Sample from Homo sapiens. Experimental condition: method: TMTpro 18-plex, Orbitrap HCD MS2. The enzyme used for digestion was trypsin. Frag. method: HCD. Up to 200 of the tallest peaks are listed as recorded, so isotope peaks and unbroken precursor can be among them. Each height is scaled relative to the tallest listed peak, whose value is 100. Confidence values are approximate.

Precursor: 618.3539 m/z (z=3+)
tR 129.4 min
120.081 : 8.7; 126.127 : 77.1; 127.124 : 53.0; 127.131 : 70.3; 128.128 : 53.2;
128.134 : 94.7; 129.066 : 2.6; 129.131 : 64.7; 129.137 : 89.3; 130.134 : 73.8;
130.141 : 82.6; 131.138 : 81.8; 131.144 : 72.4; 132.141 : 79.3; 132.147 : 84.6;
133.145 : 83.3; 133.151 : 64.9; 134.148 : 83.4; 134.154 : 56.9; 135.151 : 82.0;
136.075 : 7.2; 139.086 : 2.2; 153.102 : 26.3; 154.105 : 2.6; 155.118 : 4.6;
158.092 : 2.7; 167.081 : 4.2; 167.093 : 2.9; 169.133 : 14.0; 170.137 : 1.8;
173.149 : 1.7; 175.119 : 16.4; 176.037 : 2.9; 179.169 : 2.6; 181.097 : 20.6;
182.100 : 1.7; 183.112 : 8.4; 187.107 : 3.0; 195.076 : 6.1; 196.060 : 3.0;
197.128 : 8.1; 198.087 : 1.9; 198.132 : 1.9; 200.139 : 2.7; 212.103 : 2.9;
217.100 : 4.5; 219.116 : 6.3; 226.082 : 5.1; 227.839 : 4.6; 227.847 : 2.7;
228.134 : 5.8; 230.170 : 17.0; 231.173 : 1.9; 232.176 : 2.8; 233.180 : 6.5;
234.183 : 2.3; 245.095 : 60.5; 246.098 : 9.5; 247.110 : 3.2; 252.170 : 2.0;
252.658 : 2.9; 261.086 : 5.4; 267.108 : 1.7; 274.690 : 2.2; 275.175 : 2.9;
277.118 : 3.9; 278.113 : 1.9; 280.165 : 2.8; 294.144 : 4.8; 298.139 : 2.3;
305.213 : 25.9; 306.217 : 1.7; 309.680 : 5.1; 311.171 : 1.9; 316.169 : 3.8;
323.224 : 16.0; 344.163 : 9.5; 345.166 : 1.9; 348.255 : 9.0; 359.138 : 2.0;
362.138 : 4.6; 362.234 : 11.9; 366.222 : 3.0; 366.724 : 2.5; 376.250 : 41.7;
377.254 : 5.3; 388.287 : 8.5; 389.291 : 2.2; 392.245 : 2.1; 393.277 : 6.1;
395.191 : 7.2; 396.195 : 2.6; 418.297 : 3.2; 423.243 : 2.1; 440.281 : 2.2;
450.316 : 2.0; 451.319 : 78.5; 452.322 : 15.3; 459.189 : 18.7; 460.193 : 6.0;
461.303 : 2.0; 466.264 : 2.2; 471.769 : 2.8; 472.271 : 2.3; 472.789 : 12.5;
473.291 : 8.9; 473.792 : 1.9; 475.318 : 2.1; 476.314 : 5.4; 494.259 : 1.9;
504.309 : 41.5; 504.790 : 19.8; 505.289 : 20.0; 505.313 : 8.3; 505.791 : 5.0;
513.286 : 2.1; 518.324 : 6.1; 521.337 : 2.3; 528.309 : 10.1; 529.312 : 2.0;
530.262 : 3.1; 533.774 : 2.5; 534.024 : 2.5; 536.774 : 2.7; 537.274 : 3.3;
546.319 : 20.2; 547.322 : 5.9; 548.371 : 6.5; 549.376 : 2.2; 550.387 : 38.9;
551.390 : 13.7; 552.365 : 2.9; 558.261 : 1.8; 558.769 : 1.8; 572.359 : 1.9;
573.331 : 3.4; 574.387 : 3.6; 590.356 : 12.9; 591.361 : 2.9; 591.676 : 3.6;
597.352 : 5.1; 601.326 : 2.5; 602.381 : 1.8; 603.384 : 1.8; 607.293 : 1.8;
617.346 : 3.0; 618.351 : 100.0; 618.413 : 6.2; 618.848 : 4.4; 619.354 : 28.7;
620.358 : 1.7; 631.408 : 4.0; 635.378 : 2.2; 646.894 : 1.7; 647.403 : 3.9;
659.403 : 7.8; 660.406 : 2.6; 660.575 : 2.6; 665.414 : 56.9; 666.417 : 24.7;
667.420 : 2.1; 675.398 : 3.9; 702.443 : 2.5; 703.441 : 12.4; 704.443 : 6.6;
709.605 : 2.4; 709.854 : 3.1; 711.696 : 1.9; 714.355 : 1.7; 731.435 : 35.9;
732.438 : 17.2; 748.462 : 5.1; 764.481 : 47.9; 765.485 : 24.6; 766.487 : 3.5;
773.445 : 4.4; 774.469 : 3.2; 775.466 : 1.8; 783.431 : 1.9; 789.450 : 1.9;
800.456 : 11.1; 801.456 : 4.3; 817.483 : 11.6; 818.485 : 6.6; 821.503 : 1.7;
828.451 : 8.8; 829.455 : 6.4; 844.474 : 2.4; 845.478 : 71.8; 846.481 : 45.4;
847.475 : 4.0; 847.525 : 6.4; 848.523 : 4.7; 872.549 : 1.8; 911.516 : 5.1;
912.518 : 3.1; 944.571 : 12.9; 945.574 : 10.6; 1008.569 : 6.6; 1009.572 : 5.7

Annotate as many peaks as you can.
126.127 -> reporter | 127.124 -> reporter | 127.131 -> reporter | 128.128 -> reporter | 128.134 -> reporter | 129.131 -> reporter | 129.137 -> reporter | 130.134 -> reporter | 130.141 -> reporter | 131.138 -> reporter | 131.144 -> reporter | 132.141 -> reporter | 132.147 -> reporter | 133.145 -> reporter | 133.151 -> reporter | 134.148 -> reporter | 134.154 -> reporter | 135.151 -> reporter | 200.139 -> int. NL-CO | 212.103 -> int. NP | 217.100 -> int. PM(ox)-CO | 219.116 -> int. M(ox)V-CO | 228.134 -> int. NL | 245.095 -> int. PM(ox) | 246.098 -> int. PM(ox) isotope | 247.110 -> int. M(ox)V | 305.213 -> whole tag | 306.217 -> whole tag isotope | 344.163 -> int. PM(ox)V | 345.166 -> int. PM(ox)V isotope | 348.255 -> a1 | 359.138 -> int. NPM(ox) | 362.138 -> int. M(ox)VD | 376.250 -> b1 | 377.254 -> b1 isotope | 451.319 -> y1 | 452.322 -> y1 isotope | 459.189 -> int. PM(ox)VD | 460.193 -> int. PM(ox)VD isotope | 472.789 -> y6-CH4SO++ | 473.291 -> y6-CH4SO++ isotope | 473.792 -> y6-CH4SO++ 2nd isotope | 476.314 -> a2 | 504.309 -> b2 | 504.790 -> y6++ | 505.289 -> y6++ isotope | 505.313 -> b2 isotope | 505.791 -> y6++ 2nd isotope | 550.387 -> y2 | 551.390 -> y2 isotope | 558.261 -> int. PM(ox)VDV | 590.356 -> a3 | 591.361 -> a3 isotope | 601.326 -> b3-NH3 | 618.351 -> parent+++ | 647.403 -> y3-H2O | 665.414 -> y3 | 666.417 -> y3 isotope | 667.420 -> y3 2nd isotope | 703.441 -> a4 | 704.443 -> a4 isotope | 731.435 -> b4 | 732.438 -> b4 isotope | 764.481 -> y4 | 765.485 -> y4 isotope | 766.487 -> y4 2nd isotope | 817.483 -> a5 | 818.485 -> a5 isotope | 828.451 -> b5-NH3 | 829.455 -> b5-NH3 isotope | 845.478 -> b5 | 846.481 -> b5 isotope | 911.516 -> y5 | 912.518 -> y5 isotope | 944.571 -> y6-CH4SO | 945.574 -> y6-CH4SO isotope | 1008.569 -> y6 | 1009.572 -> y6 isotope

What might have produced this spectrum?
1) (tmtpro)-AQNLNPM(ox)VDVK(tmtpro): 0.99

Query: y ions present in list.
y1, y2, y3, y4, y5 and y6.

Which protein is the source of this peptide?
SUMO-activating enzyme subunit 1 (SAE1, Q9UBE0), residues 99 to 109.

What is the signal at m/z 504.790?
Ion y6++ is the peak at m/z 504.790: the last 6 residues (PMVDVK), charge 2+.